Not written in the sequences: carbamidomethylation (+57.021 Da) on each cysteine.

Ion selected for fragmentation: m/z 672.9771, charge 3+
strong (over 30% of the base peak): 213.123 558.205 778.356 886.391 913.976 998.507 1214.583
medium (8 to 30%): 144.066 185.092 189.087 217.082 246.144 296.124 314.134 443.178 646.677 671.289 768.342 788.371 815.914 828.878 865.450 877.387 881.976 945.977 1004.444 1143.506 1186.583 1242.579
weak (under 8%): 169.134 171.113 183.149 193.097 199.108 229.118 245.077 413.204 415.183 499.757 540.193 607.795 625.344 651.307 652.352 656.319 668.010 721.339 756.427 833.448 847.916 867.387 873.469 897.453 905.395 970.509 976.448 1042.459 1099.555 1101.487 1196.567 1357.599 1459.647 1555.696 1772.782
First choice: DTPTDVTHHPIPSEEDIN
ID confidence: secure
PTMs: none
Molecular formula: C85H129N23O34
Precursor error: +1.1 ppm
Backbone bonds with an ion: 10 of 17
Observed mass: 2015.909 Da
Labelled peaks: 189.09 -> a2, 217.08 -> b2, 229.12 -> y2-NH3, 246.14 -> y2, 296.12 -> b3-H2O, 314.13 -> b3, 413.20 -> int(PTDV), 415.18 -> b4, 443.18 -> int(PSEE), 558.21 -> int(PSEED), 607.80 -> b11++, 651.31 -> int(PTDVTH), 656.32 -> b12++, 671.29 -> int(PSEEDI), 828.88 -> b15++, 867.39 -> b8, 877.39 -> b16-H2O++, 886.39 -> b16++, 976.45 -> a9, 1004.44 -> b9, 1101.49 -> b10, 1186.58 -> a11, 1196.57 -> b11-H2O, 1214.58 -> b11

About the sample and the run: Protease: none. Acquisition was done on Q Exactive.